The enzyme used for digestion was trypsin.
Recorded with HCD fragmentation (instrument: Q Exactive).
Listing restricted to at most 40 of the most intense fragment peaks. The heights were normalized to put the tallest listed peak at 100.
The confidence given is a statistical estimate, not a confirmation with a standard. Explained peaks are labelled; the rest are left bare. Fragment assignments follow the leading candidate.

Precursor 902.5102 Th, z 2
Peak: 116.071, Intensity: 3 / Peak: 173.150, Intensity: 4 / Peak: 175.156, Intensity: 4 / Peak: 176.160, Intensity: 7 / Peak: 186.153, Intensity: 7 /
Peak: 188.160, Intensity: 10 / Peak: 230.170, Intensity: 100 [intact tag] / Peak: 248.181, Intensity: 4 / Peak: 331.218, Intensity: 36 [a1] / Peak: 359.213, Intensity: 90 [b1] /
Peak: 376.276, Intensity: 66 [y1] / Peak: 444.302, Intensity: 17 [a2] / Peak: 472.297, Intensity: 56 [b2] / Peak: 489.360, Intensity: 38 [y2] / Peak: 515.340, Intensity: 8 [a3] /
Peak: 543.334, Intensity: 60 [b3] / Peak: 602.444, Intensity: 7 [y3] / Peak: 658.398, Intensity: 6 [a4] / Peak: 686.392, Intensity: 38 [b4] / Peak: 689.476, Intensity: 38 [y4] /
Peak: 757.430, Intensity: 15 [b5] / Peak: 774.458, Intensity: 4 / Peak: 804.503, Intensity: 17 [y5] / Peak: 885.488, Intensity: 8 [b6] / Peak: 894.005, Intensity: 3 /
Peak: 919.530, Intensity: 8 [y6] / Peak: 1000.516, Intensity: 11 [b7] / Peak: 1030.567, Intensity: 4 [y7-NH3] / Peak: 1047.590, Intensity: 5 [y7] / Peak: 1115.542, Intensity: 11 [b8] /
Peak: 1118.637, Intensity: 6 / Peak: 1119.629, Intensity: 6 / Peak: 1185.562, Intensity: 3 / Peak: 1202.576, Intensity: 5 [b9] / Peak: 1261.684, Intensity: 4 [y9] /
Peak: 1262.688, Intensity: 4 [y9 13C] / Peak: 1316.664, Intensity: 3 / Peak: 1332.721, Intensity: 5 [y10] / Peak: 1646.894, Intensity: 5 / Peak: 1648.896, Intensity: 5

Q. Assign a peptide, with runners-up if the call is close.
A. [+229.1629]-ELAE[+14.0157]AQDDSILK[+229.1629]
Estimated probability: 0.90

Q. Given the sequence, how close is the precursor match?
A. Calculation gives m/z 902.5088, hence an error of +1.5 ppm.

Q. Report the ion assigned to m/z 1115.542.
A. m/z 1115.542 is identified as b8, representing the first 8 residues (ELAEAQDD), charge 1+.

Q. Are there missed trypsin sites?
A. No missed cleavages.